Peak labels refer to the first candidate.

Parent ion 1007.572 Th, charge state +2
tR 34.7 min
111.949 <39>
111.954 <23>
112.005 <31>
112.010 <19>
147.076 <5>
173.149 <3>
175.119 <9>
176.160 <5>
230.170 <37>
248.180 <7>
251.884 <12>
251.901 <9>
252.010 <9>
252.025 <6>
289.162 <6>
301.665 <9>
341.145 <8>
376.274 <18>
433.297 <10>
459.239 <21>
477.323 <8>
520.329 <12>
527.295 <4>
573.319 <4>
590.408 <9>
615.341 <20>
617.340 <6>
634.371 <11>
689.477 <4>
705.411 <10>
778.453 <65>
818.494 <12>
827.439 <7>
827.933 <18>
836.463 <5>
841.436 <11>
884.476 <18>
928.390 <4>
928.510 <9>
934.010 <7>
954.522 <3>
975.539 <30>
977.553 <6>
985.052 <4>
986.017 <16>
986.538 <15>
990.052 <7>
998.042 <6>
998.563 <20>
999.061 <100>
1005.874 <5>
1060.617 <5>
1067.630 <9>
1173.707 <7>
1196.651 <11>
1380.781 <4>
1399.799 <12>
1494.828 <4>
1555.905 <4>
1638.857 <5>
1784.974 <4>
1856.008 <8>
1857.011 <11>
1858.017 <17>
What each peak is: 376.274 is y1 +K(+229.16), 433.297 is y2 +G, 520.329 is y3 +S, 634.371 is y4 +N, 705.411 is y5 +A, 818.494 is y6 +L, 1060.617 is y8 +LE, 1173.707 is y9 +I, 1399.799 is y11 +PE, 1555.905 is y12 +R, 778.453 is y12²⁺, 459.239 is b2 +(+229.16)-ND, 615.341 is b3 +R, 841.436 is b5 +PE, 954.522 is b6 +I, 1196.651 is b8 +LE, 1380.781 is b10 +LA, 1494.828 is b11 +N, 1638.857 is b13 +SG, 617.340 is y4-NH3, 998.563 is precursor-H2O²⁺, 999.061 is precursor-NH3²⁺, 230.170 is intact tag
Putative peptide: (+229.16)-NDRPEILELANSGK(+229.16)
Match probability: 0.99
Modifications: a TMT 6/10/11-plex tag on the N-terminus and a TMT 6/10/11-plex tag on K14
Formula: C81[13C]8H150N22[15N]2O28
Matched intensity: 48%
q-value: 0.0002
Source protein: Aminodeoxychorismate/anthranilate synthase component II (DQK91_05020, A0A6P1ZJX3)
Protein's organism: Oceanidesulfovibrio marinus
Observed mass: 2013.129 Da
Order taken from the database: N1-D2, P4-E5, L7-E8

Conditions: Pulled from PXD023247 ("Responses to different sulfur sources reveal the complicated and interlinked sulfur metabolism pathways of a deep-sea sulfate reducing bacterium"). The sample under study is from Oceanidesulfovibrio marinus. The sample: run type: fraction series; strain: CS1; material: cells. Digest: trypsin. Instrument used: Q Exactive Plus. Fragmentation used: HCD.